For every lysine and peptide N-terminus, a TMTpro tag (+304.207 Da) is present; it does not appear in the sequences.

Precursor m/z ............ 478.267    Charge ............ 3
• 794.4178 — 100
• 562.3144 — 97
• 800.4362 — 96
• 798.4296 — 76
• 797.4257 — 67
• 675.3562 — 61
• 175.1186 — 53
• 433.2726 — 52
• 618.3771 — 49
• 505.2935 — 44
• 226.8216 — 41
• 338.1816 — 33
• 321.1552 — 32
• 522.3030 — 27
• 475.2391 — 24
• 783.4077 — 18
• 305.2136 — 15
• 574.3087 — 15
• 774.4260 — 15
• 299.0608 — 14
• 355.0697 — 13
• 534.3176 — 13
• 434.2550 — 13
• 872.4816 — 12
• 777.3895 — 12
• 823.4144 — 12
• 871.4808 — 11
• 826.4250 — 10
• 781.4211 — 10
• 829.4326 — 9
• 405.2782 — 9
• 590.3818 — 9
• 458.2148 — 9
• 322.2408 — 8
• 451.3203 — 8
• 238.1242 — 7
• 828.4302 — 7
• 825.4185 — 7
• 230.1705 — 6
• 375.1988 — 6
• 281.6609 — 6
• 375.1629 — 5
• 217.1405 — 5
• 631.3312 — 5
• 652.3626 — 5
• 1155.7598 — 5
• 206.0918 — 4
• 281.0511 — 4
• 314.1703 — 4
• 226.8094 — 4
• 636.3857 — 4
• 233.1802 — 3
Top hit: QEPVTVHYR [0.99]
Mods: only the fixed ones
Elemental formula: C58[13C]7H102N16[15N]2O18
Share of listed intensity explained: 39%
Backbone bonds with an ion: 8 of 8
Annotation:
• 794.4178 — 100 (?)
• 562.3144 — 97 (b2)
• 800.4362 — 96 (?)
• 798.4296 — 76 (?)
• 797.4257 — 67 (?)
• 675.3562 — 61 (y5)
• 175.1186 — 53 (y1)
• 433.2726 — 52 (b1)
• 618.3771 — 49 (?)
• 505.2935 — 44 (?)
• 226.8216 — 41 (?)
• 338.1816 — 33 (y2)
• 321.1552 — 32 (y2-NH3)
• 522.3030 — 27 (?)
• 475.2391 — 24 (y3)
• 783.4077 — 18 (?)
• 305.2136 — 15 (whole tag)
• 574.3087 — 15 (y4)
• 774.4260 — 15 (y6)
• 299.0608 — 14 (?)
• 355.0697 — 13 (?)
• 534.3176 — 13 (a2)
• 434.2550 — 13 (?)
• 872.4816 — 12 (y7 isotope)
• 777.3895 — 12 (?)
• 823.4144 — 12 (?)
• 871.4808 — 11 (y7)
• 826.4250 — 10 (?)
• 781.4211 — 10 (?)
• 829.4326 — 9 (?)
• 405.2782 — 9 (a1)
• 590.3818 — 9 (?)
• 458.2148 — 9 (y3-NH3)
• 322.2408 — 8 (?)
• 451.3203 — 8 (?)
• 238.1242 — 7 (y3(2+))
• 828.4302 — 7 (?)
• 825.4185 — 7 (?)
• 230.1705 — 6 (?)
• 375.1988 — 6 (?)
• 281.6609 — 6 (?)
• 375.1629 — 5 (?)
• 217.1405 — 5 (?)
• 631.3312 — 5 (?)
• 652.3626 — 5 (?)
• 1155.7598 — 5 (?)
• 206.0918 — 4 (?)
• 281.0511 — 4 (?)
• 314.1703 — 4 (?)
• 226.8094 — 4 (?)
• 636.3857 — 4 (?)
• 233.1802 — 3 (?)

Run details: Enzyme: trypsin. Instrument | Orbitrap Fusion Lumos.